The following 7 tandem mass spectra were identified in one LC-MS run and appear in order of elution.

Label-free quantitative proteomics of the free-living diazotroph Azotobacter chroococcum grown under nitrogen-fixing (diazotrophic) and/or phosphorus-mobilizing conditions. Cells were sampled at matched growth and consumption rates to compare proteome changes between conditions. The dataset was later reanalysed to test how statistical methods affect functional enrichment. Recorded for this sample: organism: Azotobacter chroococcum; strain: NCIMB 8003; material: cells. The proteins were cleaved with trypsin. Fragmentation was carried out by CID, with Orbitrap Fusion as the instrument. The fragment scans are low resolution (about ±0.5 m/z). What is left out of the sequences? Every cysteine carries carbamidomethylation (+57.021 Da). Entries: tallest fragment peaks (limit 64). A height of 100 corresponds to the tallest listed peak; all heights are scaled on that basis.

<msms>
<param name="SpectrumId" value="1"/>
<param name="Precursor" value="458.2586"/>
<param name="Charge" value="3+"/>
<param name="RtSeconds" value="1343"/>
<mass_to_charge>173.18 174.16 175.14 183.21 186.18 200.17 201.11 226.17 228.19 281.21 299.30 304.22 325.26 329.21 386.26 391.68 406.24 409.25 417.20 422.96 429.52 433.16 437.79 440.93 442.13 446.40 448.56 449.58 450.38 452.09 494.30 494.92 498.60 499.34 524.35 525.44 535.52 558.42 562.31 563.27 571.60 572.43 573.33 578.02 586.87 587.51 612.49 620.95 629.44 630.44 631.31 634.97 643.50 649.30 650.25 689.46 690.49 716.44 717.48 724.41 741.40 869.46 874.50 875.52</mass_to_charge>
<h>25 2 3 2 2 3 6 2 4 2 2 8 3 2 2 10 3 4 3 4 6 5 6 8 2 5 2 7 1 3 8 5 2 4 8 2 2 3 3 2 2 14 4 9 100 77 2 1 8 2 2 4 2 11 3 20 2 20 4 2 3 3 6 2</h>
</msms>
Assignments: 175.14 = y(1) | 304.22 = y(2) | 433.16 = y(3) | 562.31 = y(4) | 649.30 = y(5) | 874.50 = y(7) | 437.79 = y(7)^2 | 494.30 = y(8)^2 | 558.42 = y(9)^2 | 586.87 = y(10)^2 | 391.68 = y(10)^3 | 201.11 = b(2) | 386.26 = b(4) | 499.34 = b(5) | 724.41 = b(7) | 406.24 = b(8)^2 | 631.31 = y(5)-18 | 578.02 = y(10)-18^2 | 173.18 = a(2) | 563.27 = y(4) iso1 | 650.25 = y(5) iso1 | 875.52 = y(7) iso1
Matches:
1) SIGKLPKSEEER (prob. 0.99)
Precursor mass error: +13.2 ppm | Neutral mass: 1371.754 Da | Order not fixed by the main ion series: S1-I2, P6-K7

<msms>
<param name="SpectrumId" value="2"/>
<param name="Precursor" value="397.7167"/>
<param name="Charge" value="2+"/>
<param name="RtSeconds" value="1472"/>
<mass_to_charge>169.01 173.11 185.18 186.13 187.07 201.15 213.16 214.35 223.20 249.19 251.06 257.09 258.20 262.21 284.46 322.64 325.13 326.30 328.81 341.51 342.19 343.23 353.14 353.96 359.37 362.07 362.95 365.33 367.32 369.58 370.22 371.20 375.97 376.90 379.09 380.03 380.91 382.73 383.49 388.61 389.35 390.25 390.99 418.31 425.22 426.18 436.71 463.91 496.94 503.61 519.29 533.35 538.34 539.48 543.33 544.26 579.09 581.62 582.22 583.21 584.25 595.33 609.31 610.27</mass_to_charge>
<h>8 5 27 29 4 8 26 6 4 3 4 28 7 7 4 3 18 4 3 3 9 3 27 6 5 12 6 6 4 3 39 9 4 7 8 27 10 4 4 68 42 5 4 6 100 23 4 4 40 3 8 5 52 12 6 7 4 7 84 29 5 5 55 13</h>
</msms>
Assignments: 262.21 = y(2) | 425.22 = y(3) | 538.34 = y(4) | 609.31 = y(5) | 186.13 = b(2) | 257.09 = b(3) | 370.22 = b(4) | 533.35 = b(5) | 169.01 = b(2)-17 | 342.19 = a(4) | 353.14 = b(4)-17 or y(6)-18^2 | 388.61 = prec-18^2 | 371.20 = b(4) iso1 | 426.18 = y(3) iso1 | 539.48 = y(4) iso1 | 610.27 = y(5) iso1
Matches:
1) ANAIYSR (prob. 0.99)
Precursor mass error: +13.3 ppm | Neutral mass: 793.419 Da | Order not fixed by the main ion series: A1-N2, S6-R7

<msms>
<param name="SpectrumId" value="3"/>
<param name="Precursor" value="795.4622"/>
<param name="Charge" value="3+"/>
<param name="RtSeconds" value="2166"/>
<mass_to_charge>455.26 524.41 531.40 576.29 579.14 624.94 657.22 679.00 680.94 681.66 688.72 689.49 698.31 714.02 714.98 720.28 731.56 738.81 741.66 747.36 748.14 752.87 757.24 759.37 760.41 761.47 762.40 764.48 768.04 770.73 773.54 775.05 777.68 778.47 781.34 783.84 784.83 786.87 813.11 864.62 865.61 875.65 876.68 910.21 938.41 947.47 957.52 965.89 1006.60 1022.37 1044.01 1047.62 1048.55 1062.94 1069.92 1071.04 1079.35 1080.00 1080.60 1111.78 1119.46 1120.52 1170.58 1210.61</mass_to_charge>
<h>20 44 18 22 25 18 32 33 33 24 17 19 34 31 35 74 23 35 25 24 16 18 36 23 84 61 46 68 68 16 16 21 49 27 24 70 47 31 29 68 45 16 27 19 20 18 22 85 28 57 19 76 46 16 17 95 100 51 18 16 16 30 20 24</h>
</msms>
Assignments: 760.41 = y(7) | 875.65 = y(8) | 1047.62 = y(10) | 864.62 = y(16)^2 | 965.89 = y(18)^2 | 1022.37 = y(19)^2 | 1079.35 = y(20)^2 | 455.26 = b(4) | 657.22 = b(6) | 813.11 = b(15)^2 | 680.94 = b(19)^3 | 1048.55 = y(10) iso1
Matches:
1) VQNLSDKPLTLKTADGKTEVVK (prob. 0.90)
Precursor mass error: +13.6 ppm | Neutral mass: 2383.365 Da | Order not fixed by the main ion series: V1-Q2, S5-D6, K7-K12, T13-A14, G16-E19, V20-K22

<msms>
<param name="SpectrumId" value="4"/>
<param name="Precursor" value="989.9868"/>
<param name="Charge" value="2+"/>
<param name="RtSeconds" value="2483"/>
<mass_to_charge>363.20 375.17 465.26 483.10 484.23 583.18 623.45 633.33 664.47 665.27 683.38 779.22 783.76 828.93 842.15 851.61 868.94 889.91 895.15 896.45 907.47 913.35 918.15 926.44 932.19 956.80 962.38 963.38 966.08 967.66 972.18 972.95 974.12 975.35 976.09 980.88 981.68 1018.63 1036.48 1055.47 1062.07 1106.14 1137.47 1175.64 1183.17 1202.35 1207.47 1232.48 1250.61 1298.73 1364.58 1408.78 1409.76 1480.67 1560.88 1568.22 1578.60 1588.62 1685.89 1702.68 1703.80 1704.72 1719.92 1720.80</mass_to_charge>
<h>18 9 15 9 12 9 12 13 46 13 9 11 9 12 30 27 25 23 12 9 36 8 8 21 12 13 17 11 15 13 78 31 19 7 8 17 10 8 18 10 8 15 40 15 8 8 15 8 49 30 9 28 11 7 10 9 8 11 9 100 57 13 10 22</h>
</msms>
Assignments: 375.17 = y(3) | 664.47 = y(5) | 779.22 = y(6) | 907.47 = y(7) | 1036.48 = y(8) | 1137.47 = y(9) | 1250.61 = y(10) | 1408.78 = y(12) | 868.94 = y(16)^2 | 1018.63 = y(8)-18 | 1232.48 = y(10)-18 | 483.10 = b(6)-17 | 1055.47 = b(12)-17 | 1298.73 = b(14)-17 | 1702.68 = b(17)-17 | 926.44 = b(11)-17 or y(18)^2 | 1719.92 = b(17) or y(16)-17 | 980.88 = prec-18^2 | 1409.76 = y(12) iso1 | 1703.80 = b(17)-17 iso1
Matches:
1) QGGGLSASALTEKDCEDIK (prob. 0.99)
Precursor mass error: +14.0 ppm | Neutral mass: 1977.959 Da | Order not fixed by the main ion series: Q1-G3, G4-A7, S8-A9, C15-E16, D17-K19

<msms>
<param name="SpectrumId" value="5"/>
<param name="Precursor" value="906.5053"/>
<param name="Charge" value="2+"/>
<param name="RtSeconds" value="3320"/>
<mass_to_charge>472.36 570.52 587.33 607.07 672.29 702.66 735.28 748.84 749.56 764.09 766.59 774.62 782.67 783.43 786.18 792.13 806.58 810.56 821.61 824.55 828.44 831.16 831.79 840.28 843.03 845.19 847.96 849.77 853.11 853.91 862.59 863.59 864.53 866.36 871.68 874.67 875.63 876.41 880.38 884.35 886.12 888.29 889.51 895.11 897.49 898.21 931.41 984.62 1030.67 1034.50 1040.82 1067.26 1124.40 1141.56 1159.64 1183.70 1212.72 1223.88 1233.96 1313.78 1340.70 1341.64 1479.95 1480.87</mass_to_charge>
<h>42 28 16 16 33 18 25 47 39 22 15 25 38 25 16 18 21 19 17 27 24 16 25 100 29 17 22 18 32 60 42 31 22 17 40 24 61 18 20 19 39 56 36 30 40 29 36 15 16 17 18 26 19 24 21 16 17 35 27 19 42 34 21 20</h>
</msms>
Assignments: 472.36 = y(4) | 672.29 = y(6) | 931.41 = y(8) | 1030.67 = y(9) | 1159.64 = y(10) | 782.67 = b(7) | 1340.70 = b(12) | 1141.56 = y(10)-18 | 897.49 = prec-18^2 | 1341.64 = b(12) iso1
Matches:
1) ALQAIREVMQAERPIS (prob. 0.90)
Precursor mass error: +13.1 ppm | Neutral mass: 1810.996 Da | Order not fixed by the main ion series: A1-R6, M9-Q10, A11-E12, R13-S16

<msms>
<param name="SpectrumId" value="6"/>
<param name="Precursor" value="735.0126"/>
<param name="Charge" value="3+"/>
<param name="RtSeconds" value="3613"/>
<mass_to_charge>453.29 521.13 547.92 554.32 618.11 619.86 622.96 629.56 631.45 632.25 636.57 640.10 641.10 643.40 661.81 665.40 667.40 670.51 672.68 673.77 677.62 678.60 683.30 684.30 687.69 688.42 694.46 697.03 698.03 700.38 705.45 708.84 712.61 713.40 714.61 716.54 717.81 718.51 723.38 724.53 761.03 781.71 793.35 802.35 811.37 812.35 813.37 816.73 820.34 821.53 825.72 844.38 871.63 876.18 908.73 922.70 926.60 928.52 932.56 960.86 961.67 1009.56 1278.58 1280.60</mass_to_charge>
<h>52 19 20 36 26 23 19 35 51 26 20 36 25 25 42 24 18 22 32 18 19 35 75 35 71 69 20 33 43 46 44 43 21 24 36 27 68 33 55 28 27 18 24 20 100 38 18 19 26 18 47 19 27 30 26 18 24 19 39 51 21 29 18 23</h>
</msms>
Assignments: 453.29 = y(3) | 554.32 = y(4) | 683.30 = y(5) | 811.37 = y(6) | 761.03 = b(13)^2 | 825.72 = b(14)^2 | 876.18 = b(15)^2 | 665.40 = y(5)-18 | 793.35 = y(6)-18 | 697.03 = b(12)^2 or y(17)^3 | 684.30 = y(5) iso1 | 812.35 = y(6) iso1
Matches:
1) DAYSFHLTQESLQETYDR (prob. 0.90)
Precursor mass error: +13.3 ppm | Neutral mass: 2202.016 Da | Order not fixed by the main ion series: D1-L12, Y16-R18

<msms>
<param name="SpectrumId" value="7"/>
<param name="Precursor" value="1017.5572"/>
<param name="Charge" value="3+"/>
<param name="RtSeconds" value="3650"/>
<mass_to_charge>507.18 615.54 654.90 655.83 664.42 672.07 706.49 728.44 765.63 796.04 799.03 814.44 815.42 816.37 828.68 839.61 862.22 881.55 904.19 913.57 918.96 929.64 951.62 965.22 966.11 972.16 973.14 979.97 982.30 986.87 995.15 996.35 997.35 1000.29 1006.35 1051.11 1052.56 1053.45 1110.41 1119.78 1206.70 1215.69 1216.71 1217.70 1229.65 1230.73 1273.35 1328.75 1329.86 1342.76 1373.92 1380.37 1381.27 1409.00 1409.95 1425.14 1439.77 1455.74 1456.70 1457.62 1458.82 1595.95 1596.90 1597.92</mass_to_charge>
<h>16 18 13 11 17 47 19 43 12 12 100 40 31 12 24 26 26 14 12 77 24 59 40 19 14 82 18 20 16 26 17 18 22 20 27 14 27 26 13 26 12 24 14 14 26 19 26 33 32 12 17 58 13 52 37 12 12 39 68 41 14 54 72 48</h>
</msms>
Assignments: 814.44 = y(8) | 951.62 = y(9) | 1052.56 = y(10) | 1215.69 = y(11) | 1328.75 = y(12) | 1595.95 = y(15) | 979.97 = y(27)^3 | 706.49 = b(7) | 1229.65 = b(11) | 615.54 = b(11)^2 | 1342.76 = b(12) | 672.07 = b(12)^2 | 1455.74 = b(13) | 728.44 = b(13)^2 | 862.22 = b(16)^2 | 918.96 = b(17)^2 | 1000.29 = b(18)^2 | 1216.71 = y(11) iso1 | 1230.73 = b(11) iso1 | 1329.86 = y(12) iso1
Matches:
1) IAGHKAQMNYDLIPAVIYTHPEIATVGK (prob. 0.90)
Precursor mass error: +14.4 ppm | Neutral mass: 3049.650 Da | Order not fixed by the main ion series: A2-Q7, M8-D11, P14-V16, P21-K28